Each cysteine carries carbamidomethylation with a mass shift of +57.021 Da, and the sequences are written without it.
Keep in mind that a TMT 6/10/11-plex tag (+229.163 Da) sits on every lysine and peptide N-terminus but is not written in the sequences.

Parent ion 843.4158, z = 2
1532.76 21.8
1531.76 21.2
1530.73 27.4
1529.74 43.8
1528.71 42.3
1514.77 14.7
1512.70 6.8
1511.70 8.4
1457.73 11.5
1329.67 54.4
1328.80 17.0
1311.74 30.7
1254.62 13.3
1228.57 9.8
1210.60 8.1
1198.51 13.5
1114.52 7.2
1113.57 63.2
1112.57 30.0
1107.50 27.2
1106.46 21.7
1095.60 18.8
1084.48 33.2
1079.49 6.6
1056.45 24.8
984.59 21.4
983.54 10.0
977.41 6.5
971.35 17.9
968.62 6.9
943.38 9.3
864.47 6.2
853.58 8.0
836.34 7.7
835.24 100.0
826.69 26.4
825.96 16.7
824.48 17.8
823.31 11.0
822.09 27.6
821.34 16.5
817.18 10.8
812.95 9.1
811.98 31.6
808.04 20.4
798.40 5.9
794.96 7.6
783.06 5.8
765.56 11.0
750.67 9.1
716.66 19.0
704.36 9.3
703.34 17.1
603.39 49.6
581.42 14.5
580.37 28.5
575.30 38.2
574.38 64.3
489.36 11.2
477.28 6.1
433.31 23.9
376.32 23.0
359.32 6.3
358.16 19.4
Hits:
- QTDECNEFGK	near certain
Modified residues: only the fixed ones
Elemental formula: C65[13C]8H114N16[15N]2O25S
Theoretical neutral mass: 1684.8132 Da
Share of listed intensity explained: 30%
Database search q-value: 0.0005
Precursor neutral mass: 1684.817 Da
Order taken from the database: T2-D3, C5-N6
Ions assigned:
m/z 376.32: y1 +K
m/z 433.31: y2 +G
m/z 580.37: y3 +F
m/z 983.54: y6 +CNE
m/z 1112.57: y7 +E
m/z 358.16: b1 +Q
m/z 574.38: b3 +TD
m/z 703.34: b4 +E
m/z 977.41: b6 +CN
m/z 1106.46: b7 +E
m/z 1095.60: y7-NH3
m/z 1210.60: y8-NH3
m/z 835.24: precursor-NH3(2+)
m/z 581.42: y3 M+1
m/z 704.36: b4 M+1

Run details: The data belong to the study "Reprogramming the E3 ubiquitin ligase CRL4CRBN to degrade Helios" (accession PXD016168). Organism(s): Homo sapiens. Experimental condition: run type: fraction series; strain: Jurkat; material: cells; health: T-cell acute lymphoblastic leukemia cell line; time: 4 hours; tmt channels: vehicle (DMSO) x3, ALV1 1 µM, ALV2 1 µM; fraction: 16. Proteins were cut into peptides with trypsin. The instrument in this experiment was Orbitrap Fusion Lumos; ions were fragmented by CID. Expect fragment mass errors of up to 0.5 m/z.